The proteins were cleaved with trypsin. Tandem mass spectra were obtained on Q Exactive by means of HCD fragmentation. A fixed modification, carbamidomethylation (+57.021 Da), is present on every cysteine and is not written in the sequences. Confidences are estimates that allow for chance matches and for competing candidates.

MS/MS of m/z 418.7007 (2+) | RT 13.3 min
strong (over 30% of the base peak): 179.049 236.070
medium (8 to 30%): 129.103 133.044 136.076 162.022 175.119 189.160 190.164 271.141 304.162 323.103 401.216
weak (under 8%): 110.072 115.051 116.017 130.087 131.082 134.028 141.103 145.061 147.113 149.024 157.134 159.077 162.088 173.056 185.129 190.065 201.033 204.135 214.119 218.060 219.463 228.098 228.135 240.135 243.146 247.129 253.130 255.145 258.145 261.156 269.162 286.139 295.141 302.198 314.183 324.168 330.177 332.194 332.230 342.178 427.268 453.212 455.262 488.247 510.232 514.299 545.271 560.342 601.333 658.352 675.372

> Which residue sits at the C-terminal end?
C, cysteine.

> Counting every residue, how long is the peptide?
A total of 7 residues.

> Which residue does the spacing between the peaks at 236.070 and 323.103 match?
With a residue mass of 87.032, serine (S) matches the gap of 87.033.

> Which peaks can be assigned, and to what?
133.044: Imm-C(cam), 179.049: y1, 218.060: y2-H2O, 236.070: y2, 240.135: int. ISG-H2O, 258.145: int. ISG, 323.103: y3, 330.177: b2, 401.216: b3, 427.268: int. K(gg)AI, 514.299: b4, 601.333: b5, 658.352: b6

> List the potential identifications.
SK(gg)AISGC
Assignment confidence: 0.99